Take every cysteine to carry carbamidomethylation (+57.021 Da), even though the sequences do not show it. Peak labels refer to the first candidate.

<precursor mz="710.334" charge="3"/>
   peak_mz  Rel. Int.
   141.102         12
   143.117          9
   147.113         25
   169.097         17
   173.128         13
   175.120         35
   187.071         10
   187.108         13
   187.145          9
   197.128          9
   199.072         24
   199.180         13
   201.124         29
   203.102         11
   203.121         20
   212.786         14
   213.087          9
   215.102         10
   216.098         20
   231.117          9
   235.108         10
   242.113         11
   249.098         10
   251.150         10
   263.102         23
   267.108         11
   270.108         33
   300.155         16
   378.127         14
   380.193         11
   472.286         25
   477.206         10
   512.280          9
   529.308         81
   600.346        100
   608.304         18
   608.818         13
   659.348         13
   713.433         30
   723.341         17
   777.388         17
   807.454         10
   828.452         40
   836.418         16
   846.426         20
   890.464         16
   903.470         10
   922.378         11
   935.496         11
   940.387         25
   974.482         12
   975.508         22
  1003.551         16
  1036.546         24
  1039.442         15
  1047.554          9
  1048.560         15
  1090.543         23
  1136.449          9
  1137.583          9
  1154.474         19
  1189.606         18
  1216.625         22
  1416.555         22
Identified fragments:
* 600.346 = y(6)
* 529.308 = y(5)
* 828.452 = y(8)
* 175.120 = y(1)
* 713.433 = y(7)
* 201.124 = int. SI
* 472.286 = y(4)
* 940.387 = b(8)
* 1090.543 = y(10)
* 263.102 = int. DF
* 975.508 = y(9)
* 1416.555 = b(12)
* 1154.474 = b(10)
* 608.304 = b(5)
* 1189.606 = y(11)
* 300.155 = int. DIA
* 1039.442 = b(9)
* 378.127 = int. DFD
* 173.128 = int. SI-CO
* 187.108 = int. DV-CO
* 922.378 = b(8)-H2O
* 380.193 = b(3)
* 242.113 = int. GPS
* 267.108 = b(2)
* 215.102 = int. DV
* 477.206 = b(4)-H2O
* 251.150 = int. HI
* 249.098 = b(2)-H2O
* 235.108 = int. DF-CO
* 1136.449 = b(10)-H2O
* 512.280 = y(5)-NH3
Peptide candidates:
#1 EHIN[+0.9840]LGCDVDFDIAGPSIR, probability 0.98
Chemical formula: C91H141N25O32S
Monoisotopic mass: 2127.9895 Da
Bond coverage: 12 of 18
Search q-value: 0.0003
Source protein: Non-selective voltage-gated ion channel VDAC1 (Vdac1, Q9Z2L0)
Location: 121-139
Species: Rattus norvegicus
Observed mass: 2127.980 Da

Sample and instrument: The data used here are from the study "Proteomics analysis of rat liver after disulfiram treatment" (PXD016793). Sampled organism(s): Rattus norvegicus. The sample: strain: Sprague-Dawley; material: liver; treatment: none (standard diet alone); dose: 0 mg/kg body weight; medium: standard diet; time: 12 weeks. The sample was digested using trypsin. Fragment spectra were generated by HCD and measured on Q Exactive.